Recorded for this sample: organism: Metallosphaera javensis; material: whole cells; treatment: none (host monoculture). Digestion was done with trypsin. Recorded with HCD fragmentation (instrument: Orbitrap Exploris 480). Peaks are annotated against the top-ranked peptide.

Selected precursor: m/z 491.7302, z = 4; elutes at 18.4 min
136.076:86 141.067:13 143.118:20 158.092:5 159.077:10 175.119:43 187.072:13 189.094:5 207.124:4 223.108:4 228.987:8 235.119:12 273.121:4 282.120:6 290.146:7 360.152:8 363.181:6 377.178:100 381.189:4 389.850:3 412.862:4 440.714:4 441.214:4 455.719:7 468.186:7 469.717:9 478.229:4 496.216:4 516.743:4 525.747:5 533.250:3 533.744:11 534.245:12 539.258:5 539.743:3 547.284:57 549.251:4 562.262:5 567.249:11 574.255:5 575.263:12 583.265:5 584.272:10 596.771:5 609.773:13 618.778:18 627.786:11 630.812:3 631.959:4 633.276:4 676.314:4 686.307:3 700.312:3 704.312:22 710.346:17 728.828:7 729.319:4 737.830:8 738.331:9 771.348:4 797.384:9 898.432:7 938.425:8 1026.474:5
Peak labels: 377.178 -> y3, 136.076 -> immonium Y, 547.284 -> y5, 175.119 -> y1, 704.312 -> b7, 618.778 -> b12-H2O++, 710.346 -> y6, 187.072 -> b2, 575.263 -> b11-H2O++, 534.245 -> b10++ isotope, 235.119 -> internal HP, 567.249 -> b6, 627.786 -> b12++, 533.744 -> b10++, 159.077 -> a2, 584.272 -> b11++, 797.384 -> y7, 469.717 -> b9++, 738.331 -> b14++ isotope, 360.152 -> y3-NH3, 938.425 -> b9, 737.830 -> b14++, 468.186 -> b5, 898.432 -> y8, 290.146 -> y2, 728.828 -> b14-H2O++, 282.120 -> internal GSH, 363.181 -> internal PHQ, 1026.474 -> y9, 539.258 -> a6, 158.092 -> y1-NH3, 189.094 -> y3++, 549.251 -> b6-H2O, 676.314 -> a7, 273.121 -> y2-NH3, 381.189 -> internal GSHV, 441.214 -> y8-H2O++ isotope, 207.124 -> internal HP-CO, 729.319 -> b14-NH3++, 440.714 -> y8-H2O++, 686.307 -> b7-H2O, 700.312 -> b13-H2O++, 389.850 -> b11+++, 630.812 -> y11++
Plausible peptides: {"ADGSHVHPHQTSYGISDR": "confident, 99%"}
Mods: none; Calculated monoisotopic mass: 1962.8933 Da; Precursor mass error: -0.8 ppm; Explained intensity: 83%; Bonds covered: 13 of 17; Stretches of unproven order: A1-D2, G3-H5, P8-H9